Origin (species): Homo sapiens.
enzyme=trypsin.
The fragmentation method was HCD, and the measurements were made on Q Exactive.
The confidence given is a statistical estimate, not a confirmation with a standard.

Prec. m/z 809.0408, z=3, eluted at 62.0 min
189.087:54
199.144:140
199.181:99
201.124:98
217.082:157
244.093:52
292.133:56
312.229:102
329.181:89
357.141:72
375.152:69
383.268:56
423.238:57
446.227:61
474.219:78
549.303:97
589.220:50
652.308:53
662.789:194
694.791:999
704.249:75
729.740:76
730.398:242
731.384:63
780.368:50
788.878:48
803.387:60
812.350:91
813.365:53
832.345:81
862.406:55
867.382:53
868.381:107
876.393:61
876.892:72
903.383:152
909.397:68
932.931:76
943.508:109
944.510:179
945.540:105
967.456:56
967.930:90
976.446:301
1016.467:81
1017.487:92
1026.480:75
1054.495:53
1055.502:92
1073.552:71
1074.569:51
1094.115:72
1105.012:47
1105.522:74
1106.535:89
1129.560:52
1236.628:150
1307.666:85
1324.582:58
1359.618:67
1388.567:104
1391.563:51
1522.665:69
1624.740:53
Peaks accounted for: 189.09 = a2, 217.08 = b2, 292.13 = y2, 329.18 = internal-SLQ, 357.14 = b4-H2O, 375.15 = b4, 446.23 = a5, 474.22 = b5, 589.22 = y4, 704.25 = y5, 832.35 = y6, 867.38 = y14-H2O++, 876.39 = y14++, 876.89 = y14++ 13C, 903.38 = y7, 932.93 = y15++, 967.93 = y16-NH3++, 976.45 = y16++, 1016.47 = y8, 1054.50 = y18++, 1105.01 = y19++, 1105.52 = y19++ 13C, 1129.56 = y9, 1359.62 = y11, 1522.67 = y12
Top hit: TDTGVSLQTYDDLLAKDC(+57.02)HC(+57.02)I
Confidence in the match: almost certain
Elemental formula: C101H161N27O38S2 | Calculated monoisotopic mass: 2424.0937 Da | Error: +2.8 ppm | Share of listed intensity explained: 32%
Probably co-isolated: IIPGFM(+15.99)C(+57.02)QGGDFTR (2+, m/z 807.88): 423.24 = y3, 652.31 = y6, 780.37 = y7, 1388.57 = y12